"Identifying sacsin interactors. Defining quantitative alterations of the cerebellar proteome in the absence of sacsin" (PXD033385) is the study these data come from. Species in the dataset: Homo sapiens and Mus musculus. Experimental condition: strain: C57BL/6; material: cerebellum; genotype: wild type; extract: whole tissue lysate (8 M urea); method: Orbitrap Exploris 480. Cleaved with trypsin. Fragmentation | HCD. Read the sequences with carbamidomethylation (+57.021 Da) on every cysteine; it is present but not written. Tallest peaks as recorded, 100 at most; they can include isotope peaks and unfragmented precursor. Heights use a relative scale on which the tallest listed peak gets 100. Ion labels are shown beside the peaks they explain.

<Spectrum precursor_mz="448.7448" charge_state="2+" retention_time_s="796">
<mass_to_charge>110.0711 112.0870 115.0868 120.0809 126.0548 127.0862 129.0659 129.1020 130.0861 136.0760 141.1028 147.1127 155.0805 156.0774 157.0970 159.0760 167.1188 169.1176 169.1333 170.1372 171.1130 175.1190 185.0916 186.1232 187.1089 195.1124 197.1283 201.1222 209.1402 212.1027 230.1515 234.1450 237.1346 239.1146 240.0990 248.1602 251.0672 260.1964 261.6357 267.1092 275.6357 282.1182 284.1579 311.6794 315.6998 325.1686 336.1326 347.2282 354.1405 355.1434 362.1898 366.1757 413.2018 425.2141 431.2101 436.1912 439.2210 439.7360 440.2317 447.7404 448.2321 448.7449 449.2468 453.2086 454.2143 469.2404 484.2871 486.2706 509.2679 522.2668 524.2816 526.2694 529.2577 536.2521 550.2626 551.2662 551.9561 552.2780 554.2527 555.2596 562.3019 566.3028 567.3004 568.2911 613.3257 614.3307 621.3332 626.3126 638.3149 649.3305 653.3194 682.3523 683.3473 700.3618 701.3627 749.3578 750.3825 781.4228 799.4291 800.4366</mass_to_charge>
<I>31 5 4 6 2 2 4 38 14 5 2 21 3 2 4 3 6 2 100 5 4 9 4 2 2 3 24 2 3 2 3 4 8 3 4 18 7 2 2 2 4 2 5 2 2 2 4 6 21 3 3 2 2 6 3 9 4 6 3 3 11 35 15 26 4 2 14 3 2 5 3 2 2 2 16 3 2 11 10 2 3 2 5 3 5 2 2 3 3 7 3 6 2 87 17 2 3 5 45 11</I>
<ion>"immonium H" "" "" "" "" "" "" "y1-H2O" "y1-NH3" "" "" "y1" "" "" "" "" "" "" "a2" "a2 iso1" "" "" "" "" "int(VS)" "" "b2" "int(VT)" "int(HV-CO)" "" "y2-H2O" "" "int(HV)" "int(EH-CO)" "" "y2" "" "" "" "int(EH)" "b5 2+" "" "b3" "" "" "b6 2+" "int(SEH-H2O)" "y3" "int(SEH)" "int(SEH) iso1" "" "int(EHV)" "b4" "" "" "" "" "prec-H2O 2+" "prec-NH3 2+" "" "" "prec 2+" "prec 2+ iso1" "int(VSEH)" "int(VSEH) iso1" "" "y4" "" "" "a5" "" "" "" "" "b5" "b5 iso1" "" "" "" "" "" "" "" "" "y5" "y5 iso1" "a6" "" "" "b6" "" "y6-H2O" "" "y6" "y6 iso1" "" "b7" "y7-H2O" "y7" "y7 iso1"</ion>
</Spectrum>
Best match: PVSEHVTK
Certainty: near certain, 99%
Mods: none
Precursor error: -1.4 ppm
Matched intensity: 76%
Bond coverage: 7 of 7
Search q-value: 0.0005
Species: Mus musculus
Termini: one end was not made by the enzyme
Stretches of unproven order: none